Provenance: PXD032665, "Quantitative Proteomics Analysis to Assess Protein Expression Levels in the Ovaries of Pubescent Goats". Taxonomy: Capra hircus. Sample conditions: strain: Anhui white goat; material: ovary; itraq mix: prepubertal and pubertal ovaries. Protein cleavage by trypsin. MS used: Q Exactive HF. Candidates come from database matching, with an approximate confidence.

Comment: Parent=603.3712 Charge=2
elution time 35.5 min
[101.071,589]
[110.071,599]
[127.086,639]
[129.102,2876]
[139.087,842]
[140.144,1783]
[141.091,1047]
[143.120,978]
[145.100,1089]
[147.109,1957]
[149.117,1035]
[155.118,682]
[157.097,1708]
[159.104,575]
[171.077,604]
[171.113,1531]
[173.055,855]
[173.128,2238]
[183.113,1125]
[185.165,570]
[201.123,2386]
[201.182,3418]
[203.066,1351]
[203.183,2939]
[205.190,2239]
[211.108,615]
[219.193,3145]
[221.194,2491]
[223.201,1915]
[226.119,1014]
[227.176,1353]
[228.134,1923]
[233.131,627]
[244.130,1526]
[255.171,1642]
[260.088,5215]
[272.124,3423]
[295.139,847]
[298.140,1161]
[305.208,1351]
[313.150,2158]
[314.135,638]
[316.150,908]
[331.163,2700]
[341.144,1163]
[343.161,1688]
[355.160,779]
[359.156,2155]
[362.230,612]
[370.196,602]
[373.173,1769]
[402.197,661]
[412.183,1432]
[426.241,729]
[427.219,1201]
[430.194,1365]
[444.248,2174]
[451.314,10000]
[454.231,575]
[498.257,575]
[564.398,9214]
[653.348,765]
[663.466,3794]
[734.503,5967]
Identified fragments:
mz,ion
173.13,a2
183.11,b2-H2O
201.12,b2
228.13,internal GVA
260.09,internal SDG
272.12,internal DGV
298.14,b3-H2O
305.21,tag ion
316.15,b3
343.16,internal DGVA
355.16,b4-H2O
359.16,internal SDGV
373.17,b4
451.31,y1
454.23,b5-H2O
564.40,y2
663.47,y3
734.50,y4
Sequence: LSDGVAVLK(+304.21)
Chance of being right: 99%
Mods: an iTRAQ 8-plex tag on K9
Precursor mass error: -4.6 ppm
Matched intensity: 47%
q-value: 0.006
Measured neutral mass: 1204.728 Da
Order not fixed by the main ion series: L1-S2